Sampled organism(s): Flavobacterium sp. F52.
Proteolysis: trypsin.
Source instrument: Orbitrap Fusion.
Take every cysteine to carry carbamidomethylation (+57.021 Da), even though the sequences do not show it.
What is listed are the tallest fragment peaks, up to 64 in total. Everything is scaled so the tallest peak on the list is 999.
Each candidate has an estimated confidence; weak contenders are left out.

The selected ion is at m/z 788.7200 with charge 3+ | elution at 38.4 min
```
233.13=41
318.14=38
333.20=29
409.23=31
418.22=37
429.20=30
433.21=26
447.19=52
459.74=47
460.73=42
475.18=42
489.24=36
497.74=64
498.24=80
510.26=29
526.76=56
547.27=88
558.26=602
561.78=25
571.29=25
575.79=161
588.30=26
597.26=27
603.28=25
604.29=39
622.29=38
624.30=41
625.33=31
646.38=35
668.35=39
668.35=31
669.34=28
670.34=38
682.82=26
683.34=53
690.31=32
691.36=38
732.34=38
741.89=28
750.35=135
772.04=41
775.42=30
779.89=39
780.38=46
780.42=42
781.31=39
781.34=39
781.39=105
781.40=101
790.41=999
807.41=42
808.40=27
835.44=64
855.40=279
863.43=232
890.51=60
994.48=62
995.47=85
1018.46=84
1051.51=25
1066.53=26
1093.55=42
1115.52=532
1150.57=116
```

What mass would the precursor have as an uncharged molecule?
Take the m/z, subtract 1.00728, multiply what remains by 3, and you get 2363.138 Da.

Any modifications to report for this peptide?
No reportable modification.

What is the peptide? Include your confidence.
EIQHNQLMVGVPYGEVMTYR
ID confidence: 0.99

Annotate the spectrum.
669.34	y5
855.40	y7
1018.46	y8
1115.52	y9
558.26	y9++
622.29	b5
750.35	b6
863.43	b7
994.48	b8
497.74	b8++
1093.55	b9
547.27	b9++
1150.57	b10
575.79	b10++
625.33	b11++
604.29	b5-H2O
732.34	b6-H2O
835.44	a7
318.14	internal PYG
447.19	internal PYGE
498.24	b8++ iso1

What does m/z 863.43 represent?
At m/z 863.43: b7, corresponding to the first 7 residues (EIQHNQL), charge 1+.

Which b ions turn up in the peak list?
b5, b6, b7, b8, b9, b10 and b11.

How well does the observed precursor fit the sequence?
A theoretical m/z of 788.7207 puts the error at -0.9 ppm.